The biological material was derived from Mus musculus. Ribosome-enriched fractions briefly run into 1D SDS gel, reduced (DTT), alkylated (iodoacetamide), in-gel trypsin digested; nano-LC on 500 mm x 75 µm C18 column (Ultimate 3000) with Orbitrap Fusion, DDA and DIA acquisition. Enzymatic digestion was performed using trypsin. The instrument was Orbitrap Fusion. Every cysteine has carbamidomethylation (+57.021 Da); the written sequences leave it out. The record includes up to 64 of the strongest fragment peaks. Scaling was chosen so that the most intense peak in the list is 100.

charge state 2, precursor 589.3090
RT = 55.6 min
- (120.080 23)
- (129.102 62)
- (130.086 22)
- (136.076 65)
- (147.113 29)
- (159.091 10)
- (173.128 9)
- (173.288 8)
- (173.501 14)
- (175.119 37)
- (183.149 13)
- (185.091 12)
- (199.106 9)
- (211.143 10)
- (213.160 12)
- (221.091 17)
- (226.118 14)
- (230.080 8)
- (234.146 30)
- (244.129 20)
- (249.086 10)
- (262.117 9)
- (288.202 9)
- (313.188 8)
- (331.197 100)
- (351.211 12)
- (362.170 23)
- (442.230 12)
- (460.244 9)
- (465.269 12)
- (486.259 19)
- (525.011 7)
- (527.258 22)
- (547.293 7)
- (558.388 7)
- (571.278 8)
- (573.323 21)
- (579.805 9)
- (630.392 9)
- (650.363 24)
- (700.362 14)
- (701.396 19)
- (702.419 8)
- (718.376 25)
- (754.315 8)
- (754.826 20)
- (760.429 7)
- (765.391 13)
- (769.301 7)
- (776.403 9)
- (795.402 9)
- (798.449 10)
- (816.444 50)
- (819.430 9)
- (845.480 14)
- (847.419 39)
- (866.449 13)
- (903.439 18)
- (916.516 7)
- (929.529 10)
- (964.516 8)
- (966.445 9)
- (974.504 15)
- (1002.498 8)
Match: (+27.99)-GYLDKLEPSK
Est. probability: 0.90
Alternative assignments: none
Formula: C53H84N12O18
Mass error: +0.7 ppm
Share of listed intensity explained: 54%
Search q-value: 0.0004
From protein: ATP synthase F(1) complex subunit alpha, mitochondrial (Atp5f1a, Q03265)
Location: 494-503
Organism: Mus musculus
Order taken from the database: G1-Y2
Interpreted peaks:
- (120.080 23) <n/a>
- (129.102 62) <y1-H2O>
- (130.086 22) <y1-NH3>
- (136.076 65) <imm. Y>
- (147.113 29) <y1>
- (159.091 10) <n/a>
- (173.128 9) <n/a>
- (173.288 8) <n/a>
- (173.501 14) <n/a>
- (175.119 37) <n/a>
- (183.149 13) <n/a>
- (185.091 12) <internal PS>
- (199.106 9) <n/a>
- (211.143 10) <n/a>
- (213.160 12) <n/a>
- (221.091 17) <a2>
- (226.118 14) <n/a>
- (230.080 8) <n/a>
- (234.146 30) <y2>
- (244.129 20) <internal DK>
- (249.086 10) <b2>
- (262.117 9) <n/a>
- (288.202 9) <n/a>
- (313.188 8) <y3-H2O>
- (331.197 100) <y3>
- (351.211 12) <y6^2>
- (362.170 23) <b3>
- (442.230 12) <y4-H2O>
- (460.244 9) <y4>
- (465.269 12) <y8^2>
- (486.259 19) <n/a>
- (525.011 7) <n/a>
- (527.258 22) <n/a>
- (547.293 7) <n/a>
- (558.388 7) <n/a>
- (571.278 8) <n/a>
- (573.323 21) <y5>
- (579.805 9) <n/a>
- (630.392 9) <n/a>
- (650.363 24) <n/a>
- (700.362 14) <b6-H2O>
- (701.396 19) <n/a>
- (702.419 8) <n/a>
- (718.376 25) <b6>
- (754.315 8) <n/a>
- (754.826 20) <n/a>
- (760.429 7) <n/a>
- (765.391 13) <n/a>
- (769.301 7) <n/a>
- (776.403 9) <n/a>
- (795.402 9) <n/a>
- (798.449 10) <n/a>
- (816.444 50) <y7>
- (819.430 9) <n/a>
- (845.480 14) <n/a>
- (847.419 39) <b7>
- (866.449 13) <n/a>
- (903.439 18) <n/a>
- (916.516 7) <n/a>
- (929.529 10) <y8>
- (964.516 8) <n/a>
- (966.445 9) <n/a>
- (974.504 15) <n/a>
- (1002.498 8) <n/a>